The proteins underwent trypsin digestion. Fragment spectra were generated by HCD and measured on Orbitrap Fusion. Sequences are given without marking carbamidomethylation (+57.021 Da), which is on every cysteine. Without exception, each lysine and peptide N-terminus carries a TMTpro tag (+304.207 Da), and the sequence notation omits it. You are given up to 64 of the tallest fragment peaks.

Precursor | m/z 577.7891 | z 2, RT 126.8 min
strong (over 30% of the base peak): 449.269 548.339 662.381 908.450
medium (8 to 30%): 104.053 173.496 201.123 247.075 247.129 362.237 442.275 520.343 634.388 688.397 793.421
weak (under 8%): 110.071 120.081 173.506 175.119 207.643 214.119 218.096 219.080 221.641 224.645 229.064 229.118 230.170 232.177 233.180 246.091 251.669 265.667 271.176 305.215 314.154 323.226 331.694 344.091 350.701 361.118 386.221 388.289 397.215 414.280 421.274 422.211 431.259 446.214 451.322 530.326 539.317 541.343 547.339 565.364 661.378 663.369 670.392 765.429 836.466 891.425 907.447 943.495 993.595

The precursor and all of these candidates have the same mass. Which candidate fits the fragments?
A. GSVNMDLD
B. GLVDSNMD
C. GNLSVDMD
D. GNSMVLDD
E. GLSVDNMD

A, which is GSVNMDLD.

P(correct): 0.99
Peak labels: imm M = 104.053 | int VN = 214.119 | int NM-CO = 218.096 | int MD-CO = 219.080 | y2-H2O = 229.118 | int NM = 246.091 | int MD = 247.075 | y2 = 247.129 | tag ion = 305.215 | int NMD = 361.118 | b1 = 362.237 | a2 = 421.274 | b2-H2O = 431.259 | b2 = 449.269 | a3 = 520.343 | b3-H2O = 530.326 | b3 = 548.339 | a4 = 634.388 | b4 = 662.381 | a5 = 765.429 | b5 = 793.421 | b6-NH3 = 891.425 | b6 = 908.450